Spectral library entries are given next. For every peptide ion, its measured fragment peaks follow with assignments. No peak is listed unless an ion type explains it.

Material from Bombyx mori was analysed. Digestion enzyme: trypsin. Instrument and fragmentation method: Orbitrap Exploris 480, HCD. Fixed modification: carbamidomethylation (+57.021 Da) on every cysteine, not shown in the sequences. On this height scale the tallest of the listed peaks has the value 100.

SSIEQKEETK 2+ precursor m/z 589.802
129.103[73] [y1-H2O]
130.087[31] [y1-NH3]
147.078[39] [a2]
147.114[52] [y1]
173.130[26] [internal SI-CO]
175.073[36] [b2]
201.125[14] [internal SI]
215.140[11] [internal IE-CO]
230.152[9] [y2-H2O]
243.135[16] [internal IE]
248.162[50] [y2]
270.147[46] [b3-H2O]
288.158[11] [b3]
359.195[11] [y3-H2O]
377.207[10] [y3]
417.201[12] [b4]
437.223[18] [y7-H2O++]
488.239[12] [y4-H2O]
502.771[27] [y8++]
506.250[26] [y4]
515.250[9] [internal EQKE]
546.287[19] [y9++]
580.793[13] [p-H2O++]
634.345[36] [y5]
744.396[15] [y6-H2O]
745.378[29] [y6-NH3]
762.405[42] [y6]
802.400[10] [b7]
873.438[30] [y7-H2O]
891.449[100] [y7]
931.444[17] [b8]
1004.534[28] [y8]
Chance of being right: 0.99